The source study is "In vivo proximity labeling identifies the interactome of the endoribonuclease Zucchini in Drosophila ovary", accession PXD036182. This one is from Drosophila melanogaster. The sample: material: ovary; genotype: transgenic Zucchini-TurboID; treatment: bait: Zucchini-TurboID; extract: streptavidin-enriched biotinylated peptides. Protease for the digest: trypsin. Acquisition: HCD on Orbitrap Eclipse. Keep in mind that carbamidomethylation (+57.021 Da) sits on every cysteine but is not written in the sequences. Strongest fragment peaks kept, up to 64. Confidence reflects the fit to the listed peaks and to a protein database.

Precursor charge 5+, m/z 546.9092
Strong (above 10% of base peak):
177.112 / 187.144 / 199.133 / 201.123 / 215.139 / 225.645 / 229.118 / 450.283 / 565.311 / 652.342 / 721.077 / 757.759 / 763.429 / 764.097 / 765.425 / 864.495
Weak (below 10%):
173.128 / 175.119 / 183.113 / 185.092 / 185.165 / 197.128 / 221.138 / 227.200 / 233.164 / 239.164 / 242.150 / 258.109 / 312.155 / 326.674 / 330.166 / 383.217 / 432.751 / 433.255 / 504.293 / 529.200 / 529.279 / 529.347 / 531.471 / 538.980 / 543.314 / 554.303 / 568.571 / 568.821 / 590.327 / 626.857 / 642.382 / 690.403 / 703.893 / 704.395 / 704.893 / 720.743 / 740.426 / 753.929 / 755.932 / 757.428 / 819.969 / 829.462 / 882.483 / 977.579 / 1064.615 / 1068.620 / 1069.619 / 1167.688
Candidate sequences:
* DLTLQEVQQRIKDVSLVLSDFKR (prob. 99%)
Elemental formula: C120H204N34O38
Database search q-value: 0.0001
From protein: LD11307p (Dmel\CG8545, A1Z909)
Residues: 284-306
Organism: Drosophila melanogaster
Measured neutral mass: 2729.510 Da
Order not shown by the fragments: D1-L2, E6-V14, F21-K22
Annotation: 175.12 is y1; 187.14 is internal-LT-CO; 197.13 is internal-LT-H2O; 201.12 is a2; 215.14 is internal-LT; 225.65 is y3++; 229.12 is b2; 242.15 is internal-LQ; 258.11 is internal-QE; 312.16 is b3-H2O; 326.67 is y5++; 330.17 is b3; 383.22 is y6++; 432.75 is y7++; 433.26 is y3-NH3; 450.28 is y3; 565.31 is y4; 652.34 is y5; 720.74 is y18+++; 721.08 is y18+++ isotope; 763.43 is y19+++; 765.43 is y6; 864.50 is y7; 977.58 is y8; 1064.62 is y9